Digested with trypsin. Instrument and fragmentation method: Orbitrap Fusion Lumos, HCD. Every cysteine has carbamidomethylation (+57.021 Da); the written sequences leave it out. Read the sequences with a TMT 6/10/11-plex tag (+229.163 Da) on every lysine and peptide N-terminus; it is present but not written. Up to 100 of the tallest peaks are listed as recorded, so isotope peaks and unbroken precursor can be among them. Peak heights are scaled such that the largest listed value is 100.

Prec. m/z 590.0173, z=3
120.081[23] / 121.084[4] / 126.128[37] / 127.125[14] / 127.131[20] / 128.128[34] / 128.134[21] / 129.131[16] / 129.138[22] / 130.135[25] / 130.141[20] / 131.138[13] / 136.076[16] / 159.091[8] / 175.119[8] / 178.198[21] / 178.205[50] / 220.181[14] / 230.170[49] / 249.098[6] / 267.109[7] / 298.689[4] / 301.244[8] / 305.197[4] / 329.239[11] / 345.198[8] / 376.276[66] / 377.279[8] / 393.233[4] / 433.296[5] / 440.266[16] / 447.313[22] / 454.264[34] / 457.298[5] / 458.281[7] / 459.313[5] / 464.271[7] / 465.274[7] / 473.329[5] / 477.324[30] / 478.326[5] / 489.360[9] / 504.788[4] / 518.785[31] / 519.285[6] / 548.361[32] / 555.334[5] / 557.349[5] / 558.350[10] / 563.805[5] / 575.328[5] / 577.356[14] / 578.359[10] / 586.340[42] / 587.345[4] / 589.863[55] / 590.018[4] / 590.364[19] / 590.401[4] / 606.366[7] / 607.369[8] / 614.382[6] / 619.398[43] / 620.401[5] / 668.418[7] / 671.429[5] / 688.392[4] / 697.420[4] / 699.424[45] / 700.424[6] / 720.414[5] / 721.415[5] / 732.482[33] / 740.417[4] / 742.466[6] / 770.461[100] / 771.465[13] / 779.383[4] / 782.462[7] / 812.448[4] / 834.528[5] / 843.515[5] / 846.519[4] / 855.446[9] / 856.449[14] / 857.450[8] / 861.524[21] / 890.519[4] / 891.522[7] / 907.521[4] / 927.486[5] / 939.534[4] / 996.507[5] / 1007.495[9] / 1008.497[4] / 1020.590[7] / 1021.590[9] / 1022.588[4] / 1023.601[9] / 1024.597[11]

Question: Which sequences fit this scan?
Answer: VQELAHELATAK [confident]

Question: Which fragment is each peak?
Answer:
770.461 b5
376.276 y1
230.170 intact tag
699.424 b4
619.398 y4
586.340 b3
126.128 reporter
454.264 b6++
128.128 reporter
732.482 y5
548.361 y3
518.785 b7++
130.135 reporter
129.138 reporter
447.313 y2
128.134 reporter
861.524 y6
130.141 reporter
127.131 reporter
440.266 b2-NH3
129.131 reporter
127.125 reporter
771.465 b5 isotope
131.138 reporter
329.239 b1
558.350 a3
377.279 y1 isotope
301.244 a1
267.109 HE internal
700.424 b4 isotope
742.466 a5
519.285 b7++ isotope
249.098 HE-H2O internal
671.429 a4
457.298 b2
843.515 y6-H2O
720.414 y11++
620.401 y4 isotope
575.328 b8++
587.345 b3 isotope
907.521 b6
590.018 precursor+++
Probable co-eluting peptide: YALYDASFETK (3+, m/z 589.32): b2 464.271, y2 477.324, b3 577.356, y3 606.366, b4 740.417, b5 855.446